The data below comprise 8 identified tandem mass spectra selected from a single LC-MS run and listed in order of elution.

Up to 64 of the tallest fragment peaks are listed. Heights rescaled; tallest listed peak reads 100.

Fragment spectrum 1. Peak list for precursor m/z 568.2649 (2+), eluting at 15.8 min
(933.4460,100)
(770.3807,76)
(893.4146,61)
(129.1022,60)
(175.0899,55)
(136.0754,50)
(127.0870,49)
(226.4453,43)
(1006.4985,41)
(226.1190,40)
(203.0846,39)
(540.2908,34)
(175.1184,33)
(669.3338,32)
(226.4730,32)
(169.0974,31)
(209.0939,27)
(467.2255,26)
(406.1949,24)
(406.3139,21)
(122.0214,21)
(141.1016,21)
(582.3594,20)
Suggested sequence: AMYTELHDR [99%]
Backbone bonds with an ion: 5 of 8 | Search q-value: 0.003 | Order not shown by the fragments: A1-M2, L6-D8
Peak labels:
ion	m/z
y1	175.1184
y4	540.2908
y5	669.3338
y6	770.3807
y7	933.4460
y7^2	467.2255
b2	203.0846
a2	175.0899
Imm-Y	136.0754

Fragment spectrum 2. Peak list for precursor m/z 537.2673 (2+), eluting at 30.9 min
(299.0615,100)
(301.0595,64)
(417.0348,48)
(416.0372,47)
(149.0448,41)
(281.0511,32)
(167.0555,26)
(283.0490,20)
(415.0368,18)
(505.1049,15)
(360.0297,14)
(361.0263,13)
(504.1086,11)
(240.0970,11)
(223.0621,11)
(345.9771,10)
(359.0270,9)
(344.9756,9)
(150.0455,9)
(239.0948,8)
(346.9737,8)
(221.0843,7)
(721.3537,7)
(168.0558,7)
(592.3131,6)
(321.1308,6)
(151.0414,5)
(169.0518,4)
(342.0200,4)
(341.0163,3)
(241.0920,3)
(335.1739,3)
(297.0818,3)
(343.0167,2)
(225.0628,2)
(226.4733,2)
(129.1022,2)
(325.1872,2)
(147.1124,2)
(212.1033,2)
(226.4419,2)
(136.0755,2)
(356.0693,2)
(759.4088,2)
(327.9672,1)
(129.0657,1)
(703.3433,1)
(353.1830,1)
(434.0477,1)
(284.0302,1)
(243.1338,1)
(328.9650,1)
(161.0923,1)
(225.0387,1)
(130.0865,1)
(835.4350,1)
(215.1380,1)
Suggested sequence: [Gln->pyro-Glu]-QQIEGSIGMK [90%]
Backbone bonds with an ion: 5 of 9 | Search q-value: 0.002 | Order not shown by the fragments: Q1-Q2, G5-I7, G8-M9
Peak labels:
ion	m/z
y1	147.1124
y3	335.1739
y6	592.3131
y7	721.3537
b2	240.0970
b3	353.1830
y1-H2O	129.1022
y1-NH3	130.0865
y7-H2O	703.3433
a2	212.1033
a3	325.1872

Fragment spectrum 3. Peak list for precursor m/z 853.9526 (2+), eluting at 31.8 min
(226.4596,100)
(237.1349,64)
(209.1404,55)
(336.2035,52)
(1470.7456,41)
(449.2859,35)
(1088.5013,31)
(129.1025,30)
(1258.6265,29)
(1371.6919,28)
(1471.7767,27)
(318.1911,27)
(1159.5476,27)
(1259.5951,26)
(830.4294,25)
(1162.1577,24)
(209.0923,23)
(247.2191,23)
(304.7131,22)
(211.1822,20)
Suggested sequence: HVVIVAEEPSAAEDLK [90%]
Backbone bonds with an ion: 6 of 15 | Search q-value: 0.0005 | Order not shown by the fragments: H1-V2, P9-K16
Peak labels:
ion	m/z
y8	830.4294
y10	1088.5013
y11	1159.5476
y12	1258.6265
y13	1371.6919
y14	1470.7456
b2	237.1349
b3	336.2035
b4	449.2859
y1-H2O	129.1025
b3-H2O	318.1911
a2	209.1404

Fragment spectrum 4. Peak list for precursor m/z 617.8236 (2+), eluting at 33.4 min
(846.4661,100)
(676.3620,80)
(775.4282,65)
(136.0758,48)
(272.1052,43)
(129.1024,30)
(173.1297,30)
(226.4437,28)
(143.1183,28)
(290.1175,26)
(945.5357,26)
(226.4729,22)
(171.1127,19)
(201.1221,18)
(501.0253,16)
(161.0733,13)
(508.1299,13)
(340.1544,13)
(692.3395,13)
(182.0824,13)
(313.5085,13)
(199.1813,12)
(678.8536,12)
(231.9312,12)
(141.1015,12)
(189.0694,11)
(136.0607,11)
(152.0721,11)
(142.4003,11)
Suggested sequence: GMTVAVTESLAR [90%]
Backbone bonds with an ion: 5 of 11 | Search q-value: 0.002 | Order not shown by the fragments: G1-M2, T7-R12
Peak labels:
ion	m/z
y6	676.3620
y7	775.4282
y8	846.4661
y9	945.5357
b2	189.0694
b3	290.1175
b3-H2O	272.1052
a2	161.0733
internal VA-CO	143.1183
internal VA	171.1127
internal TV-CO	173.1297
internal TV	201.1221

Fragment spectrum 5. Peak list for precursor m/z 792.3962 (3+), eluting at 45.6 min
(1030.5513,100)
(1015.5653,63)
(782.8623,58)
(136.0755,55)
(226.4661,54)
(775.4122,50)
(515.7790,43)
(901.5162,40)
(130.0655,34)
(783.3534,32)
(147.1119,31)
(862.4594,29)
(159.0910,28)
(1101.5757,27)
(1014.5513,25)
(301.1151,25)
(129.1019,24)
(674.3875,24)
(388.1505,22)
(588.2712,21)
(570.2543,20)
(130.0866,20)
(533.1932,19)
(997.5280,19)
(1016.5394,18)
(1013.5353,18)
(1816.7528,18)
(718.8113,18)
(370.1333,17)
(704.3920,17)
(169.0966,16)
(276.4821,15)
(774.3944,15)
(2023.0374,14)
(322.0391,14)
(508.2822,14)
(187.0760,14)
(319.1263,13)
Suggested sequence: DANSSLVSNWTVAPAGTGSSVNLK [90%]
Backbone bonds with an ion: 8 of 23 | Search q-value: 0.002 | Order not shown by the fragments: D1-N3, S5-L6, V7-V12, P14-A15, G16-T17, G18-L23
Peak labels:
ion	m/z
y1	147.1119
y7	704.3920
y9	862.4594
y11	1030.5513
y11^2	515.7790
y12	1101.5757
b3	301.1151
b4	388.1505
b6	588.2712
y1-H2O	129.1019
y1-NH3	130.0866
y11-NH3	1013.5353
b4-H2O	370.1333
b6-H2O	570.2543
Imm-W	159.0910

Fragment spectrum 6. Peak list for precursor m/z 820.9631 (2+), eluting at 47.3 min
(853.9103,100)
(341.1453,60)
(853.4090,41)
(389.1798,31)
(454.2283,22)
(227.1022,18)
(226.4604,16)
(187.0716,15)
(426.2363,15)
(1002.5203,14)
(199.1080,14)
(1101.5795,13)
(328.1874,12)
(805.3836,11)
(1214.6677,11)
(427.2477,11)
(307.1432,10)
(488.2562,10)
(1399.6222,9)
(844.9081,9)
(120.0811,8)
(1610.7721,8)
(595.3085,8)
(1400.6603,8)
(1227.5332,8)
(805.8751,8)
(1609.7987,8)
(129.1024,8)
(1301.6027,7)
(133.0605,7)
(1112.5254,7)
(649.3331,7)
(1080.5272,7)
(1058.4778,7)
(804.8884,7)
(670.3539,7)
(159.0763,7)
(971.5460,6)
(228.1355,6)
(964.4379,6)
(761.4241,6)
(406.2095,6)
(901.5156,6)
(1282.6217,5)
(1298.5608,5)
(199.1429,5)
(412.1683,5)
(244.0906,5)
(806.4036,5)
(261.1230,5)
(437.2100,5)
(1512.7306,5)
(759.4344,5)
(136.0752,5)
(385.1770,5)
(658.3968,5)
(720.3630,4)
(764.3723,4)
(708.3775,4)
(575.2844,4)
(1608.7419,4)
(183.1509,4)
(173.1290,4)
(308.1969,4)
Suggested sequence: VVEVLVNETGLAELR [90%]
Backbone bonds with an ion: 7 of 14 | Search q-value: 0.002 | Order not shown by the fragments: N7-E8, G10-R15
Peak labels:
ion	m/z
y6	658.3968
y7	759.4344
y9	1002.5203
y10	1101.5795
y11	1214.6677
b2	199.1429
b3	328.1874
b4	427.2477
Probable co-eluting peptide: DAIPENLPPLTADFAEDKDVC[Carbamidomethyl]K/3 at m/z 820.06, with b2 187.0716, y2 307.1432, y3 406.2095, y5 649.3331, y8 964.4379, y14 1608.7419

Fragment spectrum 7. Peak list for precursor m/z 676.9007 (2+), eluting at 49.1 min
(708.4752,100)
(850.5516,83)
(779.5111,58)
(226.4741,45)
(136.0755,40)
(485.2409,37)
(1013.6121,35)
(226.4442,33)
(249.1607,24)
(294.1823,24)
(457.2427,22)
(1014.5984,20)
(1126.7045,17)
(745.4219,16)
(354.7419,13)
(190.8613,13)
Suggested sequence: EPLYAAPPLLLR [90%]
Backbone bonds with an ion: 5 of 11 | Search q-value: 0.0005 | Order not shown by the fragments: E1-P2, P7-R12
Peak labels:
ion	m/z
y6	708.4752
y6^2	354.7419
y7	779.5111
y8	850.5516
y9	1013.6121
y10	1126.7045
b4-H2O	485.2409
Imm-Y	136.0755

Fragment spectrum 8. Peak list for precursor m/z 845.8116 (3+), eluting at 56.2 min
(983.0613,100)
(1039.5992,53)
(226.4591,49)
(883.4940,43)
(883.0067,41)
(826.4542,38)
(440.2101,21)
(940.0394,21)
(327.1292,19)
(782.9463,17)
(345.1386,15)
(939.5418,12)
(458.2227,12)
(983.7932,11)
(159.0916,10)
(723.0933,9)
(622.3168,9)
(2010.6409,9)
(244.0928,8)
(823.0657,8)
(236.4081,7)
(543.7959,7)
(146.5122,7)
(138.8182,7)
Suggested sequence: DGATLISLISPALRPDLVEQLGTR [90%]
Backbone bonds with an ion: 8 of 23 | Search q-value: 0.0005 | Order not shown by the fragments: D1-A3, P11-R24
Peak labels:
ion	m/z
y14^2	782.9463
y15^2	826.4542
y16^2	883.0067
y17^2	939.5418
y18^2	983.0613
y19^2	1039.5992
b3	244.0928
b4	345.1386
b5	458.2227
b4-H2O	327.1292
b5-H2O	440.2101
y17^2 M+1	940.0394

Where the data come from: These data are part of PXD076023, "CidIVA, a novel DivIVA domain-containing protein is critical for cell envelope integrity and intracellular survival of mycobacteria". The study examines the function of DivIVA-domain proteins of Mycobacterium smegmatis, here the interaction partners of Msm5083 in lipid biogenesis. Anti-FLAG immunoprecipitates from a strain expressing 3XFLAG-tagged Msm5083 and from a control strain carrying the empty 3XFLAG vector, both grown 12 h, were compared in four biological replicates each. Sample details: organism: Mycobacterium smegmatis; material: cell lysate immunoprecipitate; treatment: anti-FLAG pull-down; time: 12 h growth. Proteins were digested with trypsin. For these measurements the instrument was orbitrap and fragmentation was done by HCD.